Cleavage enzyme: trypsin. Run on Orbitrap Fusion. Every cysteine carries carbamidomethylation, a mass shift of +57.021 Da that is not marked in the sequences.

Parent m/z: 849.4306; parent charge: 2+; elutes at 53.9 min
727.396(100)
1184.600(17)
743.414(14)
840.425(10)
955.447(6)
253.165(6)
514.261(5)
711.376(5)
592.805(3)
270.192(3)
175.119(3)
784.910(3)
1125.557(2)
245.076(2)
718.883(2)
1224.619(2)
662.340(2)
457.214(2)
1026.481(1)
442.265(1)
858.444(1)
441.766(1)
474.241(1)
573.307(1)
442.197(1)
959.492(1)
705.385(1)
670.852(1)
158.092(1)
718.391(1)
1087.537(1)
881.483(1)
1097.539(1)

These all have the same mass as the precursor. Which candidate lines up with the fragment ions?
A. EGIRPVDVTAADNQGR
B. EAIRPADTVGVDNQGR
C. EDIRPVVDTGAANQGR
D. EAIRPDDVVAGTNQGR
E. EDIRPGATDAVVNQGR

E, i.e. EDIRPGATDAVVNQGR. The b and y ion matches total 4 for A, 4 for B, 11 for C, 4 for D and 19 for E.

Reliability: high, 99%
Ions assigned:
175.119 y1 +R
474.241 y4 +NQG
573.307 y5 +V
743.414 y7 +AV
858.444 y8 +D
959.492 y9 +T
1087.537 y11 +GA
1184.600 y12 +P
592.805 y12++
670.852 y13++ +R
727.396 y14++ +I
784.910 y15++ +D
245.076 b2 +ED
514.261 b4 +IR
840.425 b8
955.447 b9 +D
1026.481 b10 +A
1125.557 b11 +V
1224.619 b12 +V
158.092 y1-NH3
457.214 y4-NH3
662.340 y13-NH3++
718.391 y14-H2O++
718.883 y14-NH3++
270.192 IR internal